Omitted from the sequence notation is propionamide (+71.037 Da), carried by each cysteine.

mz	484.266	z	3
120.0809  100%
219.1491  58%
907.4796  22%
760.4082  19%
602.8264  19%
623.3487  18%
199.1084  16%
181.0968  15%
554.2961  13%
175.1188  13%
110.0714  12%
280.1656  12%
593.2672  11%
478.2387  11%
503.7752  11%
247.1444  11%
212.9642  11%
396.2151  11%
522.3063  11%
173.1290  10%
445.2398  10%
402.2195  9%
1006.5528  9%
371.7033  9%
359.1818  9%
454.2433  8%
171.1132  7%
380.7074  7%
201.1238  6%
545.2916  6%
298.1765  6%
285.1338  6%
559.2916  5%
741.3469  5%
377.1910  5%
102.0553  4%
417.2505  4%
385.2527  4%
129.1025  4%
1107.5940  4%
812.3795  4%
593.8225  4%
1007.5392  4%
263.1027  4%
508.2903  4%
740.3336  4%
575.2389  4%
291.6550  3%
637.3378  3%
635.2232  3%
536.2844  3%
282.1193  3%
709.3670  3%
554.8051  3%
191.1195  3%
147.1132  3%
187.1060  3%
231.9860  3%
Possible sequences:
  VFPTVFHTSFIR - very strong, 99%
Modified residues: none
Formula: C71H103N17O16
Calculated mass: 1449.7769 Da
Bond coverage: 8 of 11
Explained peaks:
mz,ion
175.1188,y1
522.3063,y4
623.3487,y5
760.4082,y6
380.7074,y6 2+
907.4796,y7
454.2433,y7 2+
1006.5528,y8
503.7752,y8 2+
1107.5940,y9
554.2961,y9 2+
602.8264,y10 2+
402.2195,y10 3+
247.1444,b2
445.2398,b4
371.7033,y6-H2O 2+
545.2916,y9-H2O 2+
593.8225,y10-H2O 2+
219.1491,a2
417.2505,a4
171.1132,int. PT-CO
173.1290,int. TV-CO
181.0968,int. PT-H2O
199.1084,int. PT
201.1238,int. TV
280.1656,int. PTV-H2O
285.1338,int. FH
298.1765,int. PTV
110.0714,H immonium
120.0809,F immonium

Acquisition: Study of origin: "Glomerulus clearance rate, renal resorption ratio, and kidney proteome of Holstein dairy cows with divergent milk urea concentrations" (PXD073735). The sample analysed here came from Bos taurus. Sample details: strain: German Holstein; material: kidney cortex and medulla; medium: total mixed ration, 15% crude protein. Protease used: trypsin. Note that the instrument was Q Exactive HF.